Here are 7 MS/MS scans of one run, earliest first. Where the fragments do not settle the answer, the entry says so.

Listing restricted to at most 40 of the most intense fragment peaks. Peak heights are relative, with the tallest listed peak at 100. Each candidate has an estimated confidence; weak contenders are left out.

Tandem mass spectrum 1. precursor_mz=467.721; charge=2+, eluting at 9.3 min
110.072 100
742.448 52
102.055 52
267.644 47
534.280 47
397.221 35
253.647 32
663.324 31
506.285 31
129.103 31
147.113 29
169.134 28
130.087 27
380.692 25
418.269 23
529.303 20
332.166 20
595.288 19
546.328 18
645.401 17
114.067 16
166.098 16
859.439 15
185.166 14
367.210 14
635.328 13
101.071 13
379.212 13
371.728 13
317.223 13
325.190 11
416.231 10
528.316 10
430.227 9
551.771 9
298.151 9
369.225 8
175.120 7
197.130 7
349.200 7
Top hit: none found

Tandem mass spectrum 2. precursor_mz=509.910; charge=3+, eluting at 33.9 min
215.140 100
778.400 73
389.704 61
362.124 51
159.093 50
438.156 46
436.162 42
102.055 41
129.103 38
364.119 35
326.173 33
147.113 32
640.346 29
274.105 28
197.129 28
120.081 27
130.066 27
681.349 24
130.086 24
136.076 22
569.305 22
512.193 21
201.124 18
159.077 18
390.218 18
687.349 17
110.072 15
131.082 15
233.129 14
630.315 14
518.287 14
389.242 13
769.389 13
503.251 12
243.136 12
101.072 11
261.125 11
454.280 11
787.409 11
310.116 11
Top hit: none found

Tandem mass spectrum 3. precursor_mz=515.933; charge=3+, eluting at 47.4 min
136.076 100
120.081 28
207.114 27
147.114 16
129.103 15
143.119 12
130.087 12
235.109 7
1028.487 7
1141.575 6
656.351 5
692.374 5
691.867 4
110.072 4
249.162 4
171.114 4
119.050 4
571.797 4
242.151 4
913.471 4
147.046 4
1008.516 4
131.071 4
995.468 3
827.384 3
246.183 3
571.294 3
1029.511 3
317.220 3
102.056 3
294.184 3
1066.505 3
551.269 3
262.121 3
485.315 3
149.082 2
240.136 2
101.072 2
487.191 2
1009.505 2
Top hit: YLQSESM(+15.99)RQIFK (moderate, 70%)
Marked peaks:
immonium Q	101.072
immonium E	102.056
immonium F	120.081
y1-H2O	129.103
y1-NH3	130.087
immonium Y	136.076
y1	147.114
int LQ	242.151
a2	249.162
y2	294.184
y9++	571.294
y9++ isotope	571.797
y11++	691.867
y11++ isotope	692.374
y9	1141.575

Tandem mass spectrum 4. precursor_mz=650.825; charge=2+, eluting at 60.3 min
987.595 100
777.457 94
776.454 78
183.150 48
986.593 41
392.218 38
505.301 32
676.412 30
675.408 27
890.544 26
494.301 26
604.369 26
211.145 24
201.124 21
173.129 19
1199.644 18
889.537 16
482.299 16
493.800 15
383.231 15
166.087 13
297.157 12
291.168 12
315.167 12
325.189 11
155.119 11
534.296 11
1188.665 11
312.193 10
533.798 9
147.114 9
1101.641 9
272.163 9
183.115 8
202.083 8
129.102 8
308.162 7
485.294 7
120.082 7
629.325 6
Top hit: no peptide assigned

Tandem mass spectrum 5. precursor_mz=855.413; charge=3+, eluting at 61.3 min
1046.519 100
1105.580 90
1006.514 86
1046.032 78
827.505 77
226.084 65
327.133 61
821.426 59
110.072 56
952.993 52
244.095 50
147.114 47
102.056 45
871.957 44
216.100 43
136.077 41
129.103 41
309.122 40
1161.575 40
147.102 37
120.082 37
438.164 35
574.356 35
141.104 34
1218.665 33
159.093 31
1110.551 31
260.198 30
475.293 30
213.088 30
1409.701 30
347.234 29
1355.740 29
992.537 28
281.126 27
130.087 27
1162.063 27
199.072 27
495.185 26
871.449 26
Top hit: unassigned

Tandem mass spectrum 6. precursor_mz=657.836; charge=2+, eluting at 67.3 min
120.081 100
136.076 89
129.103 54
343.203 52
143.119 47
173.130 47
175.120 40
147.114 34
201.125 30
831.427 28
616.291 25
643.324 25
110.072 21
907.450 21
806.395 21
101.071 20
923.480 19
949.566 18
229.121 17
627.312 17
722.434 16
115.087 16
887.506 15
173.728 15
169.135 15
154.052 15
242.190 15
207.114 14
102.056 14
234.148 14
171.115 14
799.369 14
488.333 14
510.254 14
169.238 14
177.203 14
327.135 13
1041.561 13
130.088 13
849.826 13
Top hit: none found

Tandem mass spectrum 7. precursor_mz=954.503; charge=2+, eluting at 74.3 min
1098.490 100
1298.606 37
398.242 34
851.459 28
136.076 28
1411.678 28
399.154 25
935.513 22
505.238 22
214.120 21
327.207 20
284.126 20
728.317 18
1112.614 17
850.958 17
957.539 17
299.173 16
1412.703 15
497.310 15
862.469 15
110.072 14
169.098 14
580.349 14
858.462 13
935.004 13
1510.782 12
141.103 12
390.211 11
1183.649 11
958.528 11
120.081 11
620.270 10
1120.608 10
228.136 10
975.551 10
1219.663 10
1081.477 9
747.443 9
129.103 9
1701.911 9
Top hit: VNLAVITVPAYFNDSQR selected as M+1 (very weak, 35%)
Marked peaks:
immonium F	120.081
immonium Y	136.076
b2	214.120
int NLA	299.173
b3	327.207
y3	390.211
b4	398.242
b5	497.310
y4	505.238

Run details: Derived from Saccharomyces cerevisiae. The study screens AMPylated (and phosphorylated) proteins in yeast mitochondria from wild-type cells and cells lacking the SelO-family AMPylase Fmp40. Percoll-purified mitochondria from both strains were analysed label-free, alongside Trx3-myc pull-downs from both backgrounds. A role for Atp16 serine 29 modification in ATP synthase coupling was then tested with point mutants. Sample details: material: mitochondria; genotype: fmp40 deletion; method: Orbitrap Exploris 480, DDA positive mode. The digestion used trypsin. Fragment ions were generated by HCD.